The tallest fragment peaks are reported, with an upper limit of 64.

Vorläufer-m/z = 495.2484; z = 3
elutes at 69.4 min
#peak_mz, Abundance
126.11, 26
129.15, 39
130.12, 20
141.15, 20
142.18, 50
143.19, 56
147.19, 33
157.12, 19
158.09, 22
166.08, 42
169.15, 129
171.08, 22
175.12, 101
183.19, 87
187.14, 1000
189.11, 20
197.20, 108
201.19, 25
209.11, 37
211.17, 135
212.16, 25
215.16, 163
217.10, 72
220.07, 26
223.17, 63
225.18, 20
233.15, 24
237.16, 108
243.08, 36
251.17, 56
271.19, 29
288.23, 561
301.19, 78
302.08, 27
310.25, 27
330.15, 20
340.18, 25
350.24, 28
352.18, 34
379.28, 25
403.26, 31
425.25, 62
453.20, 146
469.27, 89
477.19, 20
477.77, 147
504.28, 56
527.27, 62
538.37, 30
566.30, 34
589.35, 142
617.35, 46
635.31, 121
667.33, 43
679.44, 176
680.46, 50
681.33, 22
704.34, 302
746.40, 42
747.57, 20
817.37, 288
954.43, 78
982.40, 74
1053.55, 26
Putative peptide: TLTDVHIDGEDLR
Confidence: very high
Other contenders: n/a
Modifications: none
Chemical formula: C62H102N18O24
Precursor mass error: -5.4 ppm
Share of listed intensity explained: 58%
Protein: BRK domain-containing protein (AB1Y20_013409, A0AB34IFQ7)
Protein positions: 1269-1281
Organism: Prymnesium parvum
Precursor neutral mass: 1482.723 Da
Order taken from the database: T1-L2, T3-D4, G9-E10
Identified fragments: y1 175.12; y2 288.23; y3 403.26; y5 589.35; y6 704.34; y7 817.37; y8 954.43; y8 2+ 477.77; y9 1053.55; y9 2+ 527.27; y11 2+ 635.31; b2 215.16; b6 667.33; y1-H2O 157.12; y1-NH3 158.09; y2-NH3 271.19; b2-H2O 197.20; a2 187.14

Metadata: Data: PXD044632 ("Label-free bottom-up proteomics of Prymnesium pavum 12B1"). Organism: Prymnesium parvum. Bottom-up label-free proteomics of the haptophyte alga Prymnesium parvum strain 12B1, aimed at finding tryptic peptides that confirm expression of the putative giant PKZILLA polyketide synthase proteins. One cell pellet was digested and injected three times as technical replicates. The sample: strain: 12B1; material: lyophilized cell pellet; extract: tryptic peptides (urea/SDS lysate). Enzyme: trypsin. How were the spectra acquired? On Orbitrap Fusion, using HCD. The fragment scans are low resolution (about ±0.5 m/z).